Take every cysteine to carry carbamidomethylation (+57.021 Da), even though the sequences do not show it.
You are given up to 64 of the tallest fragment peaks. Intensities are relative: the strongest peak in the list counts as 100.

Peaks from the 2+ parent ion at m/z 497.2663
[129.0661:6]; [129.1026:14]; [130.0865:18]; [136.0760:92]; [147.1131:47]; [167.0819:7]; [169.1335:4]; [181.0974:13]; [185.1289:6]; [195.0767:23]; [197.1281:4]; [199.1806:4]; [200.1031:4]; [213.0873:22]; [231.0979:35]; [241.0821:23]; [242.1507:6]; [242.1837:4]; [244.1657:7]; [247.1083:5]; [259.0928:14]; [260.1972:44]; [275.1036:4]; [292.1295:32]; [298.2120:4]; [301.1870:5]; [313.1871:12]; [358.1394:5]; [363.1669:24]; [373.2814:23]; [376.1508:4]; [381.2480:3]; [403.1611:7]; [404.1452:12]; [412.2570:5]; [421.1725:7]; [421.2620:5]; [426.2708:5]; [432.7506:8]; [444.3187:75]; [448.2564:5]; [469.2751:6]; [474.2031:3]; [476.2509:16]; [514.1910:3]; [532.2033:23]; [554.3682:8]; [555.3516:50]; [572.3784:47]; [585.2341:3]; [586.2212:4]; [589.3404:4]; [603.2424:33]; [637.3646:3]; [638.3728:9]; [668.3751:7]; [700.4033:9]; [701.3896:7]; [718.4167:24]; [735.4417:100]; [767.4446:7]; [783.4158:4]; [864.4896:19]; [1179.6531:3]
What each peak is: 147.1131 -> y1 +K | 260.1972 -> y2 +I | 373.2814 -> y3 +L | 444.3187 -> y4 +A | 572.3784 -> y5 +Q | 735.4417 -> y6 +Y | 864.4896 -> y7 +E | 432.7506 -> y7++ | 259.0928 -> b2 +EE | 129.1026 -> y1-H2O | 130.0865 -> y1-NH3 | 555.3516 -> y5-NH3 | 718.4167 -> y6-NH3 | 241.0821 -> b2-H2O | 404.1452 -> b3-H2O | 532.2033 -> b4-H2O | 603.2424 -> b5-H2O | 231.0979 -> a2 | 185.1289 -> internal AL | 200.1031 -> internal QA | 292.1295 -> internal YQ | 298.2120 -> internal ALI | 313.1871 -> internal QAL | 363.1669 -> internal YQA | 403.1611 -> internal EYQ-H2O | 421.1725 -> internal EYQ | 426.2708 -> internal QALI | 476.2509 -> internal YQAL | 136.0760 -> Y immonium
Top hit: EEYQALIK
Reliability: 0.99
Mods: none
Elemental formula: C45H72N10O15
Calculated mass: 992.5179 Da
Precursor error: +0.2 ppm
Backbone bonds with an ion: 7 of 7
Order not shown by the fragments: none

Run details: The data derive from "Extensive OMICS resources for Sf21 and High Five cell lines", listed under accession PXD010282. Organisms in this study: Spodoptera frugiperda and Trichoplusia ni. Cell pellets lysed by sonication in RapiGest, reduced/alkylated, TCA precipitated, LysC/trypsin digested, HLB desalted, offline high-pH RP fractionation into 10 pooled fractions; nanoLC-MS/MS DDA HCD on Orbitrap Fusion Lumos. Sample details: strain: High Five; material: cells; extract: tryptic peptides, high pH reversed-phase prefractionated; method: MaxQuant Andromeda peak list, HCD FTMS. The protease used was trypsin. The software merged each recognised isotope cluster into one peak at charge 1.